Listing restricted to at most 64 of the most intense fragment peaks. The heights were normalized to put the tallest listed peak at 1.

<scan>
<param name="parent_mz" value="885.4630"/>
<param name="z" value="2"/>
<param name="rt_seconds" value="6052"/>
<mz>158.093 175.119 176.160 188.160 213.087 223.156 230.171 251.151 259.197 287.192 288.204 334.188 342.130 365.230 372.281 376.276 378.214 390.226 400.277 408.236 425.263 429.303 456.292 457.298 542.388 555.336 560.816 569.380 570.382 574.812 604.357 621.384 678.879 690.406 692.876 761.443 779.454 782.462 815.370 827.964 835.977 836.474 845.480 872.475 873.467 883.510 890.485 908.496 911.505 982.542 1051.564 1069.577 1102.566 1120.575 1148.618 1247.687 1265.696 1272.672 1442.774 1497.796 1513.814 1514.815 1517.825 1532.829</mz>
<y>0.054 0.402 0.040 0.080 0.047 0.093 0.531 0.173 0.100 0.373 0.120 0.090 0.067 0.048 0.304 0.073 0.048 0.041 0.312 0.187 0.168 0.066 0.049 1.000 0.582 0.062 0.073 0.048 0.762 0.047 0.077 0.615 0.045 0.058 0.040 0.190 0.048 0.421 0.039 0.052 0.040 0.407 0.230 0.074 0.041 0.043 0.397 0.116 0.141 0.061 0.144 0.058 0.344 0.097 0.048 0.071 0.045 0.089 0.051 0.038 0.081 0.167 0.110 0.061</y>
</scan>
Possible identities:
1) (tmt)-GLGLPDEAS(ph)PVHLR [0.99]
PTMs: a TMT 6/10/11-plex tag on the N-terminus and phosphorylation on S9 | Calculated mass: 1768.9076 Da | Share of listed intensity explained: 81% | Bonds covered: 11 of 13 | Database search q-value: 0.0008 | Protein match: Phospholipid phosphatase-related protein type 3 (Plppr3, Q7TPB0)
Annotated peaks: 158.093 y1-17; 175.119 y1; 213.087 internal-PD; 223.156 internal-HL-28; 230.171 tag ion; 251.151 internal-HL; 259.197 a1; 287.192 b1; 288.204 y2; 334.188 internal-PVH; 342.130 internal-PDE; 372.281 a2; 400.277 b2; 408.236 y3-17; 425.263 y3; 429.303 a3; 457.298 b3; 542.388 a4; 570.382 b4; 604.357 y5-17; 621.384 y5; 690.406 y6-98; 692.876 b12-98^2; 761.443 y7-98; 782.462 b6; 836.474 precursor-98^2; 883.510 a7; 890.485 y8-98; 911.505 b7; 982.542 b8; 1051.564 b9-98; 1102.566 y10-98; 1148.618 b10-98; 1247.687 b11-98; 1272.672 y12-98

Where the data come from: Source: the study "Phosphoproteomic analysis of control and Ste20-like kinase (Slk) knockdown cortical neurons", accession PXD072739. The biological source of the sample is Mus musculus. The sample: material: cultured cortical neurons; time: 14-15 days in vitro; medium: Basal Medium Eagle with B-27, FBS, glucose, L-glutamine; extract: phosphopeptide enrichment; mixed conditions: control vector (channels 126-128C) and Slk knockdown shRNA (channels 129N-131). Proteins were digested with trypsin. The fragmentation method was HCD, and the measurements were made on Q Exactive.